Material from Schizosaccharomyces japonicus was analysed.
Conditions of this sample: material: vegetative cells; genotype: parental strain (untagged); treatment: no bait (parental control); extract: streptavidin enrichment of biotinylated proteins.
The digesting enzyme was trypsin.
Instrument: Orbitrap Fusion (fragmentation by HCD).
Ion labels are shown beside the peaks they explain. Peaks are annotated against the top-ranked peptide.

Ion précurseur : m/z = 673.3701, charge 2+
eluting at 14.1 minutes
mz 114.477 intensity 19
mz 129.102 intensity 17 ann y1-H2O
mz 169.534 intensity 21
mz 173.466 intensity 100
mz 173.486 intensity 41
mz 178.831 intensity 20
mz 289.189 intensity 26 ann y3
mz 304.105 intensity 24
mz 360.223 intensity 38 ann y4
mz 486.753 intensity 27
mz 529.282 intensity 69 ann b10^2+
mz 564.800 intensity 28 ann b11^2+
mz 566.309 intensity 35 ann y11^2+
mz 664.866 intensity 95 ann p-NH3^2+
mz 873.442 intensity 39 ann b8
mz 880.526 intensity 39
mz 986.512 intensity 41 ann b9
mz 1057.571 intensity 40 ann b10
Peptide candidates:
1. TLNHNHGVIAAAK | 90%
PTMs: none | Chemical formula: C58H96N20O17 | Calculated monoisotopic mass: 1344.7262 Da | Matched intensity: 60% | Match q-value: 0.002 | From protein: 3'(2'),5'-bisphosphate nucleotidase (tol1, B6JYN5) | Residues: 318-330 | Organism: Schizosaccharomyces japonicus | Residues the ladder does not order: T1-L2, N3-V8, A12-K13